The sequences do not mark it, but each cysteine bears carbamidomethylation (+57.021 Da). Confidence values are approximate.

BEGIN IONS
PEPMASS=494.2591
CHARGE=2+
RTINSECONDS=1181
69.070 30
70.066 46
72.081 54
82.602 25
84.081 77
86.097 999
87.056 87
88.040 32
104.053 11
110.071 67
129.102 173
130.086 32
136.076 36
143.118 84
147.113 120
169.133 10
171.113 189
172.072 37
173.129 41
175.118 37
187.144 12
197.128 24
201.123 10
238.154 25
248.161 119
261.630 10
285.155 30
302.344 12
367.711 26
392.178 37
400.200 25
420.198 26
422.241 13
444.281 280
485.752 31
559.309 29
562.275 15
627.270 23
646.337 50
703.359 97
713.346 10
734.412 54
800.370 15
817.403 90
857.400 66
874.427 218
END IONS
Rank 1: IGNGSDPVTK
Posterior probability: 99%
Monoisotopic mass: 986.5033 Da | Error: +0.4 ppm | Share of listed intensity explained: 86% | Measured neutral mass: 986.504 Da | Order not fixed by the main ion series: P7-V8
Peak annotations: 147.113 (y1), 248.161 (y2), 444.281 (y4), 559.309 (y5), 646.337 (y6), 703.359 (y7), 817.403 (y8), 874.427 (y9), 171.113 (b2), 285.155 (b3), 129.102 (y1-H2O), 130.086 (y1-NH3), 800.370 (y8-NH3), 400.200 (y8-H2O++), 857.400 (y9-NH3), 143.118 (a2), 169.133 (internal PV-CO), 172.072 (internal GN), 173.129 (internal VT-CO), 197.128 (internal PV), 201.123 (internal VT), 70.066 (Imm-P), 72.081 (Imm-V), 84.081 (Imm-K-NH3), 86.097 (Imm-L/I), 87.056 (Imm-N), 88.040 (Imm-D)

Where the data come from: Protease for the digest: trypsin.